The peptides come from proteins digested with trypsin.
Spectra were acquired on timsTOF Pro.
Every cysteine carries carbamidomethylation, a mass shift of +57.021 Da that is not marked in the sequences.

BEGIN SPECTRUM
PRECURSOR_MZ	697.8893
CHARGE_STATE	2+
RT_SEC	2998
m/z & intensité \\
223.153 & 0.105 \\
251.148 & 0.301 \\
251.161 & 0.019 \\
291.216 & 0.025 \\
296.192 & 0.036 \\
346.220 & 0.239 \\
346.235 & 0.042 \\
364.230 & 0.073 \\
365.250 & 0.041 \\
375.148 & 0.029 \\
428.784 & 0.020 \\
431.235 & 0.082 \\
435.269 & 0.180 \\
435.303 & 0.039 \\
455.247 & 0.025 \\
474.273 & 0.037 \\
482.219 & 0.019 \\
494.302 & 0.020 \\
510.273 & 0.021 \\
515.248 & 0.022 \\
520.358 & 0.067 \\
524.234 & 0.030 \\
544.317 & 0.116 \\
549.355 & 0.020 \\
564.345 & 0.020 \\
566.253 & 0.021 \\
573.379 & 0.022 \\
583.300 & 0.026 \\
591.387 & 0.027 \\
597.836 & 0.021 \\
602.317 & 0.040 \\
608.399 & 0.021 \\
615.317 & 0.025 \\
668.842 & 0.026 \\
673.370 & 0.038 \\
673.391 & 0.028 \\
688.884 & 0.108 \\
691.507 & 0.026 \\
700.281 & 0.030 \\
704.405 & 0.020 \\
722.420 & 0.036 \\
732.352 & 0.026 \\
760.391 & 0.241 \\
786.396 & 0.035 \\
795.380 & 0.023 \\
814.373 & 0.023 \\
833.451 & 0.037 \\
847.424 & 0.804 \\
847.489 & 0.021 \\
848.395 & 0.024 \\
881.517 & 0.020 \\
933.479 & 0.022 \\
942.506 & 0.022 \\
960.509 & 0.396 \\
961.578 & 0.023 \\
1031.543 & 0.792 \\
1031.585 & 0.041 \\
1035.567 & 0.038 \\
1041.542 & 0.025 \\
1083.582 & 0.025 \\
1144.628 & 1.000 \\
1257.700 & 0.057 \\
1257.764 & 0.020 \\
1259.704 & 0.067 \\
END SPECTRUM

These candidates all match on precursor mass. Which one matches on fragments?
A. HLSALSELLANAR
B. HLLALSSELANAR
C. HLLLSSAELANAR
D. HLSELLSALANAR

Option B.

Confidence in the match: 99%
Fragment annotation: 1144.628 (y11) | 847.424 (y8) | 1031.543 (y10) | 960.509 (y9) | 251.148 (b2) | 760.391 (y7) | 346.220 (b3-H2O) | 435.269 (b4) | 544.317 (y5) | 688.884 (parent-H2O(2+)) | 223.153 (a2) | 431.235 (y4) | 364.230 (b3) | 1257.700 (y12) | 602.317 (b12-NH3(2+)) | 673.370 (y6) | 1035.567 (b10) | 833.451 (b8-H2O) | 722.420 (b7) | 942.506 (y9-H2O) | 704.405 (b7-H2O)